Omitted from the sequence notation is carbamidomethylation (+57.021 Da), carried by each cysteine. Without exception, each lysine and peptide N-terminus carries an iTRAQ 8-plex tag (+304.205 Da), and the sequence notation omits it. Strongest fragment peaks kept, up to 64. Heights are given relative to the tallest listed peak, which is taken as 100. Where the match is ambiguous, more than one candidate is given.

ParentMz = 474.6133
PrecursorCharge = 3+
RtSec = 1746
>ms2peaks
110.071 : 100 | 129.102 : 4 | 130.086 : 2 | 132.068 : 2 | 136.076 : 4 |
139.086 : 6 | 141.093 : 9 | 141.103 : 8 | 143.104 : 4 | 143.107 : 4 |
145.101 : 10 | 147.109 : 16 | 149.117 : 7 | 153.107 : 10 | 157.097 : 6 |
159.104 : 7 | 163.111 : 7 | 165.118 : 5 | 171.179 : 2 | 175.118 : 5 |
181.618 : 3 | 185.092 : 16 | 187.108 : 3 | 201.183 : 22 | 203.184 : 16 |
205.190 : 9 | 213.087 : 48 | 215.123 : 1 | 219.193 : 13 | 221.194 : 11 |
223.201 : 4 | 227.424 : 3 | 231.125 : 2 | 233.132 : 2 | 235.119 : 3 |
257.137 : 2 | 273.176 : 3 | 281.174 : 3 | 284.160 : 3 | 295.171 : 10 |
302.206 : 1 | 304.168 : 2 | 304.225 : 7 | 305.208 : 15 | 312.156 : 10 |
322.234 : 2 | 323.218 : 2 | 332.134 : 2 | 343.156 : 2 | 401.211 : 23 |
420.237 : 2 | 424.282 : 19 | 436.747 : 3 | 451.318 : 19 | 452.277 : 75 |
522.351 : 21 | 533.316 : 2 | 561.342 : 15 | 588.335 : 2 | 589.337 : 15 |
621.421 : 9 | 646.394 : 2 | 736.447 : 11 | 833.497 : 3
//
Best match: FHPDVAK
ID confidence: 99%
Monoisotopic mass: 1420.8288 Da; Precursor error: -7.5 ppm; Backbone bonds with an ion: 6 of 6; Order not shown by the fragments: none
Matched peaks: 110.071 = Imm-H, 185.092 = int(PD-CO), 213.087 = int(PD), 235.119 = int(HP), 295.171 = b2++, 312.156 = int(PDV), 401.211 = b4++, 424.282 = a1+, 451.318 = y1+, 452.277 = b1+, 522.351 = y2+, 561.342 = a2+, 589.337 = b2+, 621.421 = y3+, 736.447 = y4+, 833.497 = y5+

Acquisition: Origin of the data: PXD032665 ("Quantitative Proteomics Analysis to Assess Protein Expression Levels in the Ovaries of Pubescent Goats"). The specimen is from Capra hircus. Sample details: strain: Anhui white goat; material: ovary; itraq mix: prepubertal and pubertal ovaries. Digestion enzyme: trypsin. The data come from Q Exactive HF.